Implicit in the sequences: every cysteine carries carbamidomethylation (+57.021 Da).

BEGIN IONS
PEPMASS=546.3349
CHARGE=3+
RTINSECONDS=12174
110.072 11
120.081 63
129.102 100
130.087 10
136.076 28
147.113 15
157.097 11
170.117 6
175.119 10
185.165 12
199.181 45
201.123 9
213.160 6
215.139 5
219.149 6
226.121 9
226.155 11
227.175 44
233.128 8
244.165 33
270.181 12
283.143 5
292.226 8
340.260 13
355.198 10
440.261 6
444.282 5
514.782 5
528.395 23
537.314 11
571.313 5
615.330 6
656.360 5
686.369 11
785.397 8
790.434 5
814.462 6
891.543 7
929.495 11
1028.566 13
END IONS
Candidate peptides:
1. GVILLIVDKALEEPK (confident, 99%)
Mods: none
Molecular formula: C76H133N17O22
Precursor error: +1.1 ppm
Explained intensity: 43%
Bonds covered: 9 of 14
Source protein: Eukaryotic translation initiation factor 4 gamma 2 (EIF4G2, P78344)
Precursor neutral mass: 1635.983 Da
Fragment annotation: a2 = 129.10, y1-17 = 130.09, y1 = 147.11, b2 = 157.10, y2-18 = 226.16, y2 = 244.17, b3 = 270.18, int(ILL) = 340.26, y3-18 = 355.20, y9(2+) = 514.78, y5 = 615.33, y6 = 686.37, y7 = 814.46, y8 = 929.50, y9 = 1028.57

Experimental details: In terms of species, the sample is from Homo sapiens. Sample details: strain: HUVEC (primary human umbilical vein endothelial cells); material: endothelial cells; treatment: interleukin 1-beta; extract: cytoplasmic fraction; method: Q Exactive, data-dependent acquisition, label-free. Digestion enzyme: trypsin. Fragmented using HCD.